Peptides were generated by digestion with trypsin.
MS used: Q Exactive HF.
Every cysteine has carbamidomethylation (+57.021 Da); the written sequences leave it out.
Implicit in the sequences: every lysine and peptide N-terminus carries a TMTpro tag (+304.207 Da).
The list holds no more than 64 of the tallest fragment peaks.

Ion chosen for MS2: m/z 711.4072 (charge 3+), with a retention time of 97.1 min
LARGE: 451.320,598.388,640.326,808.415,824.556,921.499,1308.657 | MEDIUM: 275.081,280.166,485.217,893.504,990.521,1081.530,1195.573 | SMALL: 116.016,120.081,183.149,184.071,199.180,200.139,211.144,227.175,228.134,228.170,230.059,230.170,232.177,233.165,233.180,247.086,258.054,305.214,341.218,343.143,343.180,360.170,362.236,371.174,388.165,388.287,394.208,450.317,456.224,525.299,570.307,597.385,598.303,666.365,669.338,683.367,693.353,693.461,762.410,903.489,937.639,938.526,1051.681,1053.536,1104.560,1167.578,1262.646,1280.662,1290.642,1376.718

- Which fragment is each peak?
  451.320  y(1) +K
598.388  y(2) +F
824.556  y(4) +IL
937.639  y(5) +L
1051.681  y(6) +N
362.236  b(1) +G
525.299  b(2) +Y
640.326  b(3) +D
808.415  b(5) +AP
921.499  b(6) +L
1081.530  b(7) +C
1195.573  b(8) +N
1308.657  b(9) +L
693.461  y(3)-H2O
693.353  b(4)-H2O
903.489  b(6)-H2O
1290.642  b(9)-H2O
893.504  a(6)
1053.536  a(7)
1167.578  a(8)
1280.662  a(9)
183.149  internal-PL-CO
199.180  internal-LI-CO
200.139  internal-NL-CO
211.144  internal-PL
227.175  internal-LI
228.134  internal-NL
247.086  internal-CN-CO
275.081  internal-CN
341.218  internal-NLI
371.174  internal-PLC
388.165  internal-LCN
485.217  internal-PLCN
598.303  internal-PLCNL
120.081  F immonium
305.214  tag ion

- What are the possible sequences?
  * GYDAPLCNLILFK: secure, 99%

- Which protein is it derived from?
  Long-chain-fatty-acid--CoA ligase 4 (Acsl4, O35547), residues 414 to 426.